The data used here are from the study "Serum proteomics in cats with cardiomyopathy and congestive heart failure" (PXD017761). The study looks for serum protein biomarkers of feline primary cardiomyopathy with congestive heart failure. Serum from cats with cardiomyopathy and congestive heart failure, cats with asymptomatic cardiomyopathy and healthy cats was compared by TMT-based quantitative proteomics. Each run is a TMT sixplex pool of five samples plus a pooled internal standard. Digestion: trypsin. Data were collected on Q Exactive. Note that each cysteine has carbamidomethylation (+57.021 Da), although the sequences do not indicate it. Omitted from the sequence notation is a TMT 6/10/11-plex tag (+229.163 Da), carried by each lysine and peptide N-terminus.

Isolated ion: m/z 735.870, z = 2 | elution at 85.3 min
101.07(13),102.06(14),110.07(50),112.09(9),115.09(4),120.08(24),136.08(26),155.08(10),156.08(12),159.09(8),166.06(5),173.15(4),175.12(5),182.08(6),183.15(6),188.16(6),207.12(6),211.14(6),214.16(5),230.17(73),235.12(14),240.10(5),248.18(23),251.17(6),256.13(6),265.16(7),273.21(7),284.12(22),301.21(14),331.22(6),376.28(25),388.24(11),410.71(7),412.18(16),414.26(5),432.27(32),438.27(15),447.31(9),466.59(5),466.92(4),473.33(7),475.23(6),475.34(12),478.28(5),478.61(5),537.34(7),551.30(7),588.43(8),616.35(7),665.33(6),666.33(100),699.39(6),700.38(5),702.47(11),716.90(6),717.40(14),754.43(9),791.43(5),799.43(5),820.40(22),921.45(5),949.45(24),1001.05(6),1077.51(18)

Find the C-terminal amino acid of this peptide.
Tyrosine, i.e. Y.

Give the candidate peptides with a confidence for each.
#1 ASYDPGEQIVY, 99%

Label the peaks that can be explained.
101.07 is Q immonium, 102.06 is E immonium, 136.08 is Y immonium, 182.08 is y(1), 230.17 is tag ion, 273.21 is a(1), 284.12 is internal PGE, 301.21 is b(1), 388.24 is b(2), 412.18 is internal PGEQ, 551.30 is b(3), 666.33 is b(4), 820.40 is b(6), 921.45 is a(7), 949.45 is b(7), 1077.51 is b(8)

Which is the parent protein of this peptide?
Beta-2-glycoprotein 1 (APOH, A0ABI7X0V5), residues 39 to 49.